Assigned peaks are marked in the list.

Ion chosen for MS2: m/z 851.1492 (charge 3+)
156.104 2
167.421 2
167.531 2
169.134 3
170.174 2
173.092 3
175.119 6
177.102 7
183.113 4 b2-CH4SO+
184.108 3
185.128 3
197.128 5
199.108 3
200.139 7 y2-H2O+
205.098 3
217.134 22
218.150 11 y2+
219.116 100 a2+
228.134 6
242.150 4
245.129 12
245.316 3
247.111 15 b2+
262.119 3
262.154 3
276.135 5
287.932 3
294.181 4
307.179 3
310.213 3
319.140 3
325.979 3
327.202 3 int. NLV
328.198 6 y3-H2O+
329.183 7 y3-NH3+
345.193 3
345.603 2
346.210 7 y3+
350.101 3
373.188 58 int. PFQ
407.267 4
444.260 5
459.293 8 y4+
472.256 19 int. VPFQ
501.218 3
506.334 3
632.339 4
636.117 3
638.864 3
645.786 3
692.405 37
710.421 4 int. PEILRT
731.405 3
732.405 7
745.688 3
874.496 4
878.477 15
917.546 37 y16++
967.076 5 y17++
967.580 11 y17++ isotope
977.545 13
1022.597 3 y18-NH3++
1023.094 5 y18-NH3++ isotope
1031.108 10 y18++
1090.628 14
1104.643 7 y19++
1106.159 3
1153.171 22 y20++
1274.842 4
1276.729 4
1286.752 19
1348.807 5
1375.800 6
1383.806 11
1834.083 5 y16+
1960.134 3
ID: M(+15.99)VPFQVPEILRTPLENLVLQAK (prob. 0.90)
Molecular formula: C117H195N29O32S
Calculated mass: 2550.4244 Da
Precursor mass error: +0.5 ppm
Cleavages seen: 8 of 21
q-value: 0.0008
Protein: ATP-dependent RNA helicase DHX30 (DHX30, Q7L2E3)
Residues: 803-824
Species: Homo sapiens
Residues the ladder does not order: M1-V2, P7-V18, A21-K22

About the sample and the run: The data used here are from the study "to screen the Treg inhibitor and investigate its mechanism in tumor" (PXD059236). Origin (species): Homo sapiens. 293T-RUNX1-Clu-Myc cells pretreated with MG132 (5 µM, 1 h), then Lac for 6 h; anti-RUNX1 or IgG immunoprecipitation, SDS-PAGE with silver staining, gel strips cut into 2 mm slices, in-gel digestion; Orbitrap Fusion Lumos LC-MS/MS. Experimental condition: strain: HEK293T expressing RUNX1-Clu-Myc; genotype: overexpression of RUNX1-Clu-Myc; treatment: MG132 then Lanatoside C; dose: MG132 5 µM; time: MG132 1 h, then Lanatoside C 6 h. Enzyme used for proteolysis: trypsin. Instrument: Orbitrap Fusion Lumos (fragmentation by HCD).